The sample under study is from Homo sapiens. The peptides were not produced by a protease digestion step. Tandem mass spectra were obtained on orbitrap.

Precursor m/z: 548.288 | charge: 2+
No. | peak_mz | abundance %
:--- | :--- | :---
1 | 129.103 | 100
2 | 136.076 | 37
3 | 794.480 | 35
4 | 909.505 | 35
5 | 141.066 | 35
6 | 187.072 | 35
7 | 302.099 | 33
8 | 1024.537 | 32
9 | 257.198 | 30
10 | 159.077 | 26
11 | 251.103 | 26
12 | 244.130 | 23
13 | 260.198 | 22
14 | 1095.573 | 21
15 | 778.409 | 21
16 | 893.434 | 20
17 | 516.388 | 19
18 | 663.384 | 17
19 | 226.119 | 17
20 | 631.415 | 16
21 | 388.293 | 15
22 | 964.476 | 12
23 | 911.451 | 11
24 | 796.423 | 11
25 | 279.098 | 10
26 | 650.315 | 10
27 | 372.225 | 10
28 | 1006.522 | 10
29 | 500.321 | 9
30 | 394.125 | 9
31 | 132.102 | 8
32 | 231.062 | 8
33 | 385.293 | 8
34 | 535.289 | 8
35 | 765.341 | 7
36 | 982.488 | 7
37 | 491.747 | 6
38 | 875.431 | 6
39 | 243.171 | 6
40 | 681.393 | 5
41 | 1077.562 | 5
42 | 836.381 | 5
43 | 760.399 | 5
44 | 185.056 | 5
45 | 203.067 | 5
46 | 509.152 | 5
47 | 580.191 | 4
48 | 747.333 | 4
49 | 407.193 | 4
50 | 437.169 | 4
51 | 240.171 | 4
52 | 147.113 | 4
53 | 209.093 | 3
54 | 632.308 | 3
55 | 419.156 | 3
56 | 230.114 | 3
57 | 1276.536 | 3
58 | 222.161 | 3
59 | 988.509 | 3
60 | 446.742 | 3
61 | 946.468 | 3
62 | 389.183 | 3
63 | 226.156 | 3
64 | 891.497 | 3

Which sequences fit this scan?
{"ADDYDKKKL": "confident"}

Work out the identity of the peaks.
y1 (132.102) | imm Y (136.076) | a2 (159.077) | b2 (187.072) | internal DD-CO (203.067) | internal DD (231.062) | y2-NH3 (243.171) | internal DK (244.130) | internal DY-CO (251.103) | internal KK (257.198) | y2 (260.198) | internal DY (279.098) | b3 (302.099) | internal DKK (372.225) | internal KKK (385.293) | y3 (388.293) | internal DDY (394.125) | internal YDK (407.193) | y7-NH3 2+ (446.742) | internal DKKK (500.321) | internal DDYD (509.152) | y4 (516.388) | internal YDKK (535.289) | b5 (580.191) | y5 (631.415) | y6 (794.480) | b7 (836.381) | y7-H2O (891.497) | y7 (909.505) | b8-H2O (946.468) | b8 (964.476) | y8-H2O (1006.522) | y8 (1024.537) | p (1095.573)

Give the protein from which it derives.
Eukaryotic translation initiation factor 1b (EIF1B, O60739), residues 51 to 59 (shared; other genes: 1).

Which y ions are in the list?
y1, y2, y3, y4, y5, y6, y7 and y8.

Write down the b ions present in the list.
b2, b3, b5, b7 and b8.